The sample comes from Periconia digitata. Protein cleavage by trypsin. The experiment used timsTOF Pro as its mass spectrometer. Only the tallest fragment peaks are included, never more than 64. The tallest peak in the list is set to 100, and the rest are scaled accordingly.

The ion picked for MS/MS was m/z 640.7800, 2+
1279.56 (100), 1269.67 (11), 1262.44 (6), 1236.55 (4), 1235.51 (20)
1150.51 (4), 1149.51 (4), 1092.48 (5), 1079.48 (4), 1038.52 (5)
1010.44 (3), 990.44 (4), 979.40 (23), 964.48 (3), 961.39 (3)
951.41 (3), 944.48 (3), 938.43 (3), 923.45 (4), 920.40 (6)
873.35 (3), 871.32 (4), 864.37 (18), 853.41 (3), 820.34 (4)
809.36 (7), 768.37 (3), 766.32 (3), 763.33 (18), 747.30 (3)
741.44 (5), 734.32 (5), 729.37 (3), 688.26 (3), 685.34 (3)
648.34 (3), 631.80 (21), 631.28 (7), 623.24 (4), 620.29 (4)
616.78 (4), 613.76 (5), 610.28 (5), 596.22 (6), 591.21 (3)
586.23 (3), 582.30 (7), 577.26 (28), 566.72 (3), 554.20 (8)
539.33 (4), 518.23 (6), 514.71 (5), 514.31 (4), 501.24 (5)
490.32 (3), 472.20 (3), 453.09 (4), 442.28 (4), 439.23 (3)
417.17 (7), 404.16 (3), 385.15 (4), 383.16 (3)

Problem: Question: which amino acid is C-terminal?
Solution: That is arginine (R).

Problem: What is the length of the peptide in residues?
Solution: It contains 11 residues.

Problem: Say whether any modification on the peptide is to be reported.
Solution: Modifications to report: none.

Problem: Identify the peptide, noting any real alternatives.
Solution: MGLDTWSEADR, 0.99

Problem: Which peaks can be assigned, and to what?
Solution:
| m/z | ion |
|---|---|
| 417.17 | b4 |
| 518.23 | b5 |
| 577.26 | y5 |
| 763.33 | y6 |
| 864.37 | y7 |
| 961.39 | y8-H2O |
| 979.40 | y8 |
| 1092.48 | y9 |
| 1149.51 | y10 |
| 1150.51 | y10 isotope |

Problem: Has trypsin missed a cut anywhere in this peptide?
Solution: Missed cleavages: none.

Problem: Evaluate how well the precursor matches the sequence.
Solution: That is an error of -3.8 ppm, since the calculated m/z is 640.7824.

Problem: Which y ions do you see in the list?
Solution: y5, y6, y7, y8, y9 and y10.